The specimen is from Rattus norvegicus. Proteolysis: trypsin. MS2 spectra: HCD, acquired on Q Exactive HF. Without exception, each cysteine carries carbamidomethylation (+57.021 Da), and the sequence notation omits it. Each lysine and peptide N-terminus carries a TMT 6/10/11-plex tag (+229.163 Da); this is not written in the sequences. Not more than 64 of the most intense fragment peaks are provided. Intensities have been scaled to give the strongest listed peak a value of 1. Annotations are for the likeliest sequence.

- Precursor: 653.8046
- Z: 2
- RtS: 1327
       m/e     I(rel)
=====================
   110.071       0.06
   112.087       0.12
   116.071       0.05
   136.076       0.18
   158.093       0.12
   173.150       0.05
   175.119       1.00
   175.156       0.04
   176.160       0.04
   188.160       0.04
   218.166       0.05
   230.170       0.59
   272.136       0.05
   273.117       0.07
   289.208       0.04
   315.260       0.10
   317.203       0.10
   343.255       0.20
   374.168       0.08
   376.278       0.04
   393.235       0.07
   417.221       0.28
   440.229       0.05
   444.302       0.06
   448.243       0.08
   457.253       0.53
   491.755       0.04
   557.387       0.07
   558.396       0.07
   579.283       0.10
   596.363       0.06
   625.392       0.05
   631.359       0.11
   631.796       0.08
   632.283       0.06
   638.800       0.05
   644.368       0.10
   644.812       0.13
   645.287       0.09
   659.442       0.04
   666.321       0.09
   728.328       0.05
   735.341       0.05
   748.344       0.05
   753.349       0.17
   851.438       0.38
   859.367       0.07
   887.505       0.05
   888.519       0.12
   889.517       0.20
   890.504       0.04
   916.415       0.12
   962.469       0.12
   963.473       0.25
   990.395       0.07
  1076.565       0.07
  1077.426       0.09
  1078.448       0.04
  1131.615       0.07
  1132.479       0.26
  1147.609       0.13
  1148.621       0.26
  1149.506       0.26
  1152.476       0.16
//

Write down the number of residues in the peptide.
Residues: 9.

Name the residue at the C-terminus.
R, that is, arginine.

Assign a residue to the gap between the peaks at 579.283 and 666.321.
It works out to 87.038, which fits serine (S) (residue mass 87.032).

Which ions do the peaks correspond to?
mz,ion
175.119,y1
728.328,y6
859.367,y7
990.395,y8
317.203,b1
448.243,b2
579.283,b3
666.321,b4
753.349,b5
916.415,b6
1132.479,b8
158.093,y1-NH3
272.136,y2-H2O
273.117,y2-NH3
374.168,y3-NH3
735.341,b5-H2O
289.208,a1
645.287,precursor-NH3(2+)
112.087,imm. R-NH3
136.076,imm. Y
230.170,intact tag

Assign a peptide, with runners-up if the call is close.
SMMSSYTDR [firm]

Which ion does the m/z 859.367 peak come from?
The signal at m/z 859.367 corresponds to y7, namely the last 7 residues (MSSYTDR), charge 1+.

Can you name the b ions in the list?
b1, b2, b3, b4, b5, b6 and b8.

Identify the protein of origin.
Protein SON (Son, F1MAQ7), residues 1111 to 1119.

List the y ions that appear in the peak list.
y1, y6, y7 and y8.